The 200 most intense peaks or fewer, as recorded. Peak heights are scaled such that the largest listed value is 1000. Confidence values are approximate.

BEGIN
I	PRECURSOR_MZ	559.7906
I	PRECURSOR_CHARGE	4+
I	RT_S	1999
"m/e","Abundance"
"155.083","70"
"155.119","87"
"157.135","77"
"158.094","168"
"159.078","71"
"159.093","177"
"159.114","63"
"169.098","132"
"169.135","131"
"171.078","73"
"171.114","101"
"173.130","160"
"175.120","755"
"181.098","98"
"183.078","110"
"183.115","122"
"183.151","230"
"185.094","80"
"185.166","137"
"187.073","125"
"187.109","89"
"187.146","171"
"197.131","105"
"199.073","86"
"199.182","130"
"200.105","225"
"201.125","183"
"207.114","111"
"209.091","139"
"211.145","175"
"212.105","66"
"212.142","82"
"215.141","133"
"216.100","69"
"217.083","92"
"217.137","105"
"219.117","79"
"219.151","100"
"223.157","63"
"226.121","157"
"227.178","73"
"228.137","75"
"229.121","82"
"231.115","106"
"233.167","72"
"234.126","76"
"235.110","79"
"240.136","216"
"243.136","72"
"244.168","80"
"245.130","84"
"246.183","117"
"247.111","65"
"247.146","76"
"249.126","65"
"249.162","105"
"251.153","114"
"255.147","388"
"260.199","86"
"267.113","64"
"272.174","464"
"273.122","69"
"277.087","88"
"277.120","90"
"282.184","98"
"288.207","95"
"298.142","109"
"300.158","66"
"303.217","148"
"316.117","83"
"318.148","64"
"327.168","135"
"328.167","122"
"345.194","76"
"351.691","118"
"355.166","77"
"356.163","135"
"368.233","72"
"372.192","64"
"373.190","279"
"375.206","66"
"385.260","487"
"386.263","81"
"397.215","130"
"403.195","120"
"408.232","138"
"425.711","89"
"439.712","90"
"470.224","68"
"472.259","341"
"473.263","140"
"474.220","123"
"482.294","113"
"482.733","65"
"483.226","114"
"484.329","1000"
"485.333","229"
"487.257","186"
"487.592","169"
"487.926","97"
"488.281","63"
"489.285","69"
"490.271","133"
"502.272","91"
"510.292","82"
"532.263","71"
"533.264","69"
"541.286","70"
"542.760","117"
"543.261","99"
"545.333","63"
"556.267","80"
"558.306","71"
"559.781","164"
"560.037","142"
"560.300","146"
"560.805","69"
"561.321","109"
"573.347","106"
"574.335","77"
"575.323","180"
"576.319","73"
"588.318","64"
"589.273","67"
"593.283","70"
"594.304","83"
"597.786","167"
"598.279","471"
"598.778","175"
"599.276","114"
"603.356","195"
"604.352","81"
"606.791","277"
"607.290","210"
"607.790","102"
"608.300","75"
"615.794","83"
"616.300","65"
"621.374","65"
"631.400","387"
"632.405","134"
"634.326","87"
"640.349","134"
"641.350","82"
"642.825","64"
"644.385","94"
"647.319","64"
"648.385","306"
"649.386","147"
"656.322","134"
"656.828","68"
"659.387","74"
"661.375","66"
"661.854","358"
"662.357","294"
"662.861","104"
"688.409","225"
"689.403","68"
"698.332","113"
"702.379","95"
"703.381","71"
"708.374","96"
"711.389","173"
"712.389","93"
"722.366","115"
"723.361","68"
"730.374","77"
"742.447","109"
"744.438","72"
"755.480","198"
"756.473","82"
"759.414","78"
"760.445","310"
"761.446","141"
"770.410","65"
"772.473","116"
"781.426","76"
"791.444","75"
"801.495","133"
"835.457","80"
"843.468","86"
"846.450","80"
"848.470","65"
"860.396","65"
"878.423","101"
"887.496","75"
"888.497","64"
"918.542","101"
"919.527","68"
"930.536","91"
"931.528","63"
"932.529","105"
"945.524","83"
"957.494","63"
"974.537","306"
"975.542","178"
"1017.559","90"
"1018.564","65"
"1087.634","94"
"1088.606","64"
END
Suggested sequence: QSGVKEEHSFTVM[Oxidation]EFVLPR
ID confidence: 90%
Formula: C99H154N26O31S; Calculated monoisotopic mass: 2235.0994 Da; Mass error: +15.1 ppm; Matched intensity: 25%; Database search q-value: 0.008; Order not shown by the fragments: Q1-S2, K5-T11, V12-M13
Fragment matches: {"158.094": "y(1)-NH3", "175.120": "y(1)", "199.073": "b(2)-NH3", "216.100": "b(2)", "245.130": "a(3)", "255.147": "y(2)-NH3", "272.174": "y(2)", "273.122": "b(3)", "355.166": "b(4)-NH3", "368.233": "y(3)-NH3", "372.192": "b(4)", "385.260": "y(3)", "386.263": "y(3) isotope", "439.712": "b(8)-NH3++", "482.733": "b(9)-H2O++", "483.226": "b(9)-NH3++", "484.329": "y(4)", "485.333": "y(4) isotope", "556.267": "b(10)-H2O++", "606.791": "b(11)-H2O++", "607.290": "b(11)-H2O++ isotope", "607.790": "b(11)-H2O++ 2nd isotope", "615.794": "b(11)++", "616.300": "b(11)++ isotope", "631.400": "y(5)", "632.405": "y(5) isotope", "656.322": "b(12)-H2O++", "656.828": "b(12)-H2O++ isotope", "760.445": "y(6)", "761.446": "y(6) isotope"}

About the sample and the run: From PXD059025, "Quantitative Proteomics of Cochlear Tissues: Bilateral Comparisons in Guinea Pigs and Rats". The study covers Rattus norvegicus and Cavia porcellus. The sample: run type: fraction series; material: cochlea (whole tissue); health: healthy; extract: SDS-PAGE in-gel trypsin digest; fraction: gel slice 2. The protease here was trypsin. The fragmentation method was HCD, and the measurements were made on Q Exactive.